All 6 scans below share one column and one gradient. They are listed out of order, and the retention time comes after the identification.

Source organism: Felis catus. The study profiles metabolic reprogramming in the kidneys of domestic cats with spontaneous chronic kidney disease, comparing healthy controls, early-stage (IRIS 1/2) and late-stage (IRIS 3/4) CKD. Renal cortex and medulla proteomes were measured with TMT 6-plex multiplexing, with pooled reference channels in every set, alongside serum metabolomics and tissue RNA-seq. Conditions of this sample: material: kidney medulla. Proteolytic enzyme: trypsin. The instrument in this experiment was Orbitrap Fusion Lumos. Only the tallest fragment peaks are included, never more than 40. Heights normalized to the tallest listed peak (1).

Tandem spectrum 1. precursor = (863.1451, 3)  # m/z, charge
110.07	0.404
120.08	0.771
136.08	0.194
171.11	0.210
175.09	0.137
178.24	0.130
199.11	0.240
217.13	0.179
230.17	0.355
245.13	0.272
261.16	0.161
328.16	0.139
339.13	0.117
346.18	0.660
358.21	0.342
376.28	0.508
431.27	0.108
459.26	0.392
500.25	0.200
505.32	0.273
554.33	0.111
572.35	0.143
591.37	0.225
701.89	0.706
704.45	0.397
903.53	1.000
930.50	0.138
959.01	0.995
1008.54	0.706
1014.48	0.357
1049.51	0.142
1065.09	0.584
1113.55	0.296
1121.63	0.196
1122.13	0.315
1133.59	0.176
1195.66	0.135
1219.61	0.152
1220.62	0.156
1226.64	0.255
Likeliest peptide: TPFLLVGTQIDLRDDPSTIEK(+229.16), probability 99%
Annotation:
m/z 120.08: imm F
m/z 171.11: a2
m/z 199.11: b2
m/z 217.13: internal PF-CO
m/z 230.17: whole tag
m/z 245.13: internal PF
m/z 261.16: internal FL
m/z 328.16: b3-H2O
m/z 346.18: b3
m/z 358.21: internal PFL
m/z 376.28: y1
m/z 431.27: a4
m/z 459.26: b4
m/z 500.25: internal DLRD
m/z 505.32: y2
m/z 554.33: b5-H2O
m/z 572.35: b5
m/z 701.89: y10²⁺
m/z 903.53: y6
m/z 930.50: y14²⁺
m/z 959.01: y15²⁺
m/z 1008.54: y16²⁺
m/z 1065.09: y17²⁺
m/z 1121.63: y18²⁺
m/z 1122.13: y18²⁺ M+1
m/z 1133.59: y8
Retention time: 136.0 min

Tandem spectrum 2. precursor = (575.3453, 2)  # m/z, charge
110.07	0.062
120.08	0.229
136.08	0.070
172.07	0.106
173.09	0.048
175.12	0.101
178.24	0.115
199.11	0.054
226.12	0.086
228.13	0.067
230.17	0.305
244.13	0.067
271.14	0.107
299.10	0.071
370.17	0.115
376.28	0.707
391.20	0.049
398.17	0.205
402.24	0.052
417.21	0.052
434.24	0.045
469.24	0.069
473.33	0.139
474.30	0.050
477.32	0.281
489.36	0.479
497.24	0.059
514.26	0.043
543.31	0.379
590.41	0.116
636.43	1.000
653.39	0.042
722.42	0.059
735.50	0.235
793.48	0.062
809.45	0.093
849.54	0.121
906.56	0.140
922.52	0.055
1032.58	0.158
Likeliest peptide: SGVGNVFIK(+229.16), probability 99%
Annotation:
m/z 120.08: imm F
m/z 172.07: internal GN
m/z 226.12: b3-H2O
m/z 230.17: whole tag
m/z 244.13: b3
m/z 271.14: internal VGN
m/z 376.28: y1
m/z 398.17: b5-NH3
m/z 489.36: y2
m/z 497.24: b6-NH3
m/z 514.26: b6
m/z 636.43: y3
m/z 735.50: y4
m/z 849.54: y5
m/z 906.56: y6
Retention time: 56.9 min

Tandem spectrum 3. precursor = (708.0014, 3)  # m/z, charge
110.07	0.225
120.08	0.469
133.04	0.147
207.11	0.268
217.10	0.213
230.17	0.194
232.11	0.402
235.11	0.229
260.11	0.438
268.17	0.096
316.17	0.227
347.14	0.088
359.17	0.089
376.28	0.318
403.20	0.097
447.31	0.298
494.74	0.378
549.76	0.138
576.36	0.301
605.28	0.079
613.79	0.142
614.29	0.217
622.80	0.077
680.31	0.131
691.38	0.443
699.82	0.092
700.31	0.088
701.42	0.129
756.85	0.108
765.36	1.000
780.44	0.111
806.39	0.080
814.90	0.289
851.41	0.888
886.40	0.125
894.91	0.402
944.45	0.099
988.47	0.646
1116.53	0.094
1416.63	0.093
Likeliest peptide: FSVC(+57.02)VLGDQQHC(+57.02)DEAK(+229.16), probability 99%
Annotation:
m/z 110.07: imm H
m/z 120.08: imm F
m/z 133.04: imm C(cam)
m/z 207.11: a2
m/z 217.10: b2-H2O
m/z 230.17: whole tag
m/z 232.11: internal VC(+57.02)-CO
m/z 235.11: b2
m/z 260.11: internal VC(+57.02)
m/z 316.17: b3-H2O
m/z 347.14: internal SVC(+57.02)
m/z 359.17: internal VC(+57.02)V
m/z 376.28: y1
m/z 447.31: y2
m/z 494.74: y6²⁺
m/z 549.76: y7-H2O²⁺
m/z 576.36: y3
m/z 613.79: y8-H2O²⁺
m/z 614.29: y8-NH3²⁺
m/z 622.80: y8²⁺
m/z 680.31: y9²⁺
m/z 691.38: y4
m/z 699.82: y10-H2O²⁺
m/z 700.31: y10-NH3²⁺
m/z 756.85: y11-NH3²⁺
m/z 765.36: y11²⁺
m/z 806.39: y12-NH3²⁺
m/z 814.90: y12²⁺
m/z 851.41: y5
m/z 886.40: y13-NH3²⁺
m/z 894.91: y13²⁺
m/z 944.45: y14²⁺
m/z 988.47: y6
m/z 1116.53: y7
m/z 1416.63: y10
Retention time: 48.3 min

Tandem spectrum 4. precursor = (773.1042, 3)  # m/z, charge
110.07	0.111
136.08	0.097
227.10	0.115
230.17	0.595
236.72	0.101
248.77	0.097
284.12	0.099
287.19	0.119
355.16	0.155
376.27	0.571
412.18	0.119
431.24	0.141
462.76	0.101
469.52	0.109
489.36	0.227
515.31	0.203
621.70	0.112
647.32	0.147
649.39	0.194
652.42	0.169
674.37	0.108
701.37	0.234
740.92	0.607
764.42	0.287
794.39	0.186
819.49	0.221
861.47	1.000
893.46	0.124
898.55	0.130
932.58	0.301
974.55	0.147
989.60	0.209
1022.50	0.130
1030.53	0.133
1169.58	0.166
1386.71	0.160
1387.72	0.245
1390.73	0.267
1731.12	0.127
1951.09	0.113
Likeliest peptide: AAVK(+229.16)GYLGPEQLPDC(+57.02)LK(+229.16), probability 99%
Annotation:
m/z 136.08: imm Y
m/z 227.10: internal PE
m/z 230.17: whole tag
m/z 284.12: internal GPE
m/z 355.16: internal PEQ
m/z 376.27: y1
m/z 412.18: internal GPEQ
m/z 431.24: y5²⁺
m/z 489.36: y2
m/z 649.39: y3
m/z 764.42: y4
m/z 819.49: b6
m/z 861.47: y5
m/z 932.58: b7
m/z 974.55: y6
m/z 989.60: b8
Retention time: 98.0 min

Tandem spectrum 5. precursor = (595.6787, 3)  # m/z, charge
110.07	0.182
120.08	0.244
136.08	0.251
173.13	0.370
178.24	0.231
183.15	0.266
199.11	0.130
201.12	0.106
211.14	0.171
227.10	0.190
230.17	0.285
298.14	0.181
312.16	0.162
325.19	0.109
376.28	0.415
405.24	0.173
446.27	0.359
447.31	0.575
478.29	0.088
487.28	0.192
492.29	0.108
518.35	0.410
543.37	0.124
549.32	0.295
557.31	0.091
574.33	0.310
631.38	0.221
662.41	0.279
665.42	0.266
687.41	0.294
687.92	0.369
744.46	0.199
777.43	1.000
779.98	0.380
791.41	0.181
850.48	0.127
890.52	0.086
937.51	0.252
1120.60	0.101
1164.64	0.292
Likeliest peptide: (+229.16)-FTAIDLTEFAAK(+229.16), probability 99%
Annotation:
m/z 120.08: imm F
m/z 230.17: whole tag
m/z 376.28: y1
m/z 447.31: y2
m/z 478.29: b2
m/z 518.35: y3
m/z 549.32: b3
m/z 662.41: b4
m/z 665.42: y4
m/z 777.43: b5
m/z 890.52: b6
m/z 1120.60: b8
Retention time: 148.0 min

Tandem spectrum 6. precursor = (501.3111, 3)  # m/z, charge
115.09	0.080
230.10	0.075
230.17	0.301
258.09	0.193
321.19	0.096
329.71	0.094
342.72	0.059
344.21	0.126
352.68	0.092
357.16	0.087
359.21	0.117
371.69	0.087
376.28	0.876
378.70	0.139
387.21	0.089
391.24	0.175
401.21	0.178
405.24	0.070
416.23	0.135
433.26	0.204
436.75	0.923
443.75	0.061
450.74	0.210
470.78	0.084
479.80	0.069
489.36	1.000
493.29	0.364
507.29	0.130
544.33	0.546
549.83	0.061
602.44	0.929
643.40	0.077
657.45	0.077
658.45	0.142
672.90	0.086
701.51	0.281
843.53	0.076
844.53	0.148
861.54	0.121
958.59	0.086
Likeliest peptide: EGK(+229.16)PC(+57.02)VLIK(+229.16), probability 99%
Annotation:
m/z 230.10: internal PC(+57.02)-CO
m/z 230.17: whole tag
m/z 258.09: internal PC(+57.02)
m/z 321.19: b4²⁺
m/z 357.16: internal PC(+57.02)V
m/z 376.28: y1
m/z 401.21: b5²⁺
m/z 450.74: b6²⁺
m/z 479.80: y6²⁺
m/z 489.36: y2
m/z 507.29: b7²⁺
m/z 544.33: b3
m/z 602.44: y3
m/z 701.51: y4
m/z 861.54: y5
m/z 958.59: y6
Retention time: 30.8 min